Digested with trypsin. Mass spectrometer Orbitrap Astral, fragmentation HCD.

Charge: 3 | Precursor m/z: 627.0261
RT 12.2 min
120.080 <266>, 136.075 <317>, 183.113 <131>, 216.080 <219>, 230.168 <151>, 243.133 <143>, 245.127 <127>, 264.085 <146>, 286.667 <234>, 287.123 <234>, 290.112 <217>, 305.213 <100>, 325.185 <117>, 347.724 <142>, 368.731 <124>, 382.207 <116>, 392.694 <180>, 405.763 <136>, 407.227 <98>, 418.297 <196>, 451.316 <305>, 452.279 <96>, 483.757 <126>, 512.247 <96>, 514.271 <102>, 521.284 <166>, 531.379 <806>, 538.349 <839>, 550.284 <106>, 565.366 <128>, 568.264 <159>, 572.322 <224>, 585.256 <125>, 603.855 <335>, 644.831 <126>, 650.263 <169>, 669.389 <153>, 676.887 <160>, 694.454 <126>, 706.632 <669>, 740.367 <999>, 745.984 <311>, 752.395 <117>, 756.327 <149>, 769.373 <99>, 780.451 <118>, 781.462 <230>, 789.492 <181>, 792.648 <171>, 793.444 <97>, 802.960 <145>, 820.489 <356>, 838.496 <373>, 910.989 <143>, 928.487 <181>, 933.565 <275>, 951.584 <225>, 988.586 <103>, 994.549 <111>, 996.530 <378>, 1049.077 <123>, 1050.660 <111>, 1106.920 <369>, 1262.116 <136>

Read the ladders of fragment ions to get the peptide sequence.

The precursor sits at m/z 627.0261 with charge 3+, so the neutral mass is 1878.056 Da.

y ladder, starting at 19.018 for water plus a proton, read from the C-terminus:
y1 451.316: +432.298 = K(+304.21)
y2 538.349: +87.033 = S
y3 669.389: +131.040 = M
y5 928.487: +259.098 = a gap that fits C(+57.02) + V, or M + Q (order open)
Delta mass, final y ion to intact peptide (MH+): 950.58 = residues left unassigned

The b ions, taken from the N-terminus, build up from a proton (1.007):
b1 418.297: +417.290 = L/I with the terminal +304.21
b2 531.379: +113.082 = L/I
b3 694.454: +163.075 = Y
b5 838.496: +144.042 = a gap that fits G + S (order open)
b6 951.584: +113.088 = L/I
b7 1050.660: +99.076 = V

From b 1050.660, y 669.389 and the neutral mass: 160.02 = C(+57.02)

So far the sequence reads [TMTpro]-LLY<gap 144.042>LVC[Carbamidomethyl]MSK[TMTpro], with masses in place of the unread parts. Each L may be isoleucine.

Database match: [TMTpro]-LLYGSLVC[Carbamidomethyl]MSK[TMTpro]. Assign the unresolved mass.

- GS: calculated 144.053, observed 144.042
Calculated mass 1878.060 Da; observed 1878.056 Da.

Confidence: 99%
Identified fragments: 136.075: immonium Y | 305.213: tag ion | 418.297: b(1)+ | 451.316: y(1)+ | 521.284: y(6)++ | 531.379: b(2)+ | 538.349: y(2)+ | 669.389: y(3)+ | 694.454: b(3)+ | 820.489: b(5)-H2O+ | 838.496: b(5)+ | 928.487: y(5)+ | 933.565: b(6)-H2O+ | 951.584: b(6)+ | 1050.660: b(7)+